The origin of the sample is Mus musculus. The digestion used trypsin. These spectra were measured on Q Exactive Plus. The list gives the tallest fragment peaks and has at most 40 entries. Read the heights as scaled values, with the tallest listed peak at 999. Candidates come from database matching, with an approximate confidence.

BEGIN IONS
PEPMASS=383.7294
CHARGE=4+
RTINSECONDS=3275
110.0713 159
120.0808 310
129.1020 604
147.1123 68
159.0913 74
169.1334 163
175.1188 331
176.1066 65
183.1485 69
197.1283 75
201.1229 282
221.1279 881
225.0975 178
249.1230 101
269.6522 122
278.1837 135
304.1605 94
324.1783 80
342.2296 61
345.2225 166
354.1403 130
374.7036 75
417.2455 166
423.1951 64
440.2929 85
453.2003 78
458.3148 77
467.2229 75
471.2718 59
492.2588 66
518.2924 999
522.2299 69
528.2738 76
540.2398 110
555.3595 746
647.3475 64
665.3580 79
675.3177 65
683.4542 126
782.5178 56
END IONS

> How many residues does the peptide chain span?
14 residues.

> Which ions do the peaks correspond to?
175.1188 y1, 345.2225 y3, 555.3595 y5, 278.1837 y5(2+), 683.4542 y6, 342.2296 y6(2+), 782.5178 y7, 440.2929 y8(2+), 201.1229 b2, 467.2229 b4, 354.1403 internal SHE, 110.0713 imm H

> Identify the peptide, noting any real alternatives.
ISHEVSPVKPIAVR
Reliability: confident
Alternative assignments: -

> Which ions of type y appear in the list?
y1, y3, y5, y6, y7 and y8.

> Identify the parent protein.
DISP complex protein LRCH3 (Lrch3, Q8BVU0), residues 414 to 427.

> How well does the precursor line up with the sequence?
The theoretical value, m/z 383.7293, yields a relative error of +0.2 ppm.

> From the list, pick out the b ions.
b2 and b4.